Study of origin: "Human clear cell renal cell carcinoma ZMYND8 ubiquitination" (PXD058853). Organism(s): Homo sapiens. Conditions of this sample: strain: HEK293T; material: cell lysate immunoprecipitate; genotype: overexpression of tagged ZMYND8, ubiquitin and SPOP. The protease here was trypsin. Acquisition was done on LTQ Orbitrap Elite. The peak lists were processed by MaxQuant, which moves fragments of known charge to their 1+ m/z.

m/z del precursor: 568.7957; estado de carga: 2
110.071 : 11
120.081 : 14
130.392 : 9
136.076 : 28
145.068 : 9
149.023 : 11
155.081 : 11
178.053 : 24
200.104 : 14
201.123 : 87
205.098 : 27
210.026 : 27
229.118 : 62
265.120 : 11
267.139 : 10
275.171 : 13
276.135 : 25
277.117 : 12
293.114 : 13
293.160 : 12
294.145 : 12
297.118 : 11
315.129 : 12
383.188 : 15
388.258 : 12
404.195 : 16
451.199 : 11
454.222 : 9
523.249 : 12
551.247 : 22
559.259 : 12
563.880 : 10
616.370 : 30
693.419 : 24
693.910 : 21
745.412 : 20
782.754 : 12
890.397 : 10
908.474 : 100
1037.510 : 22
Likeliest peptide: VEYEIDLQK
Confidence: almost certain, 99%
Modified residues: none; Elemental formula: C51H81N11O18; Theoretical neutral mass: 1135.5761 Da; Precursor error: +0.7 ppm; Cleavages seen: 6 of 8; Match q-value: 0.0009; Protein's organism: Homo sapiens; Measured neutral mass: 1135.577 Da; Specificity: one end was not made by the enzyme
Marked peaks: imm Y 136.076 | a2+ 201.123 | b2+ 229.118 | internal EY-CO 265.120 | y2+ 275.171 | internal EY 293.114 | y3+ 388.258 | y5+ 616.370 | y6+ 745.412 | y7+ 908.474 | y8+ 1037.510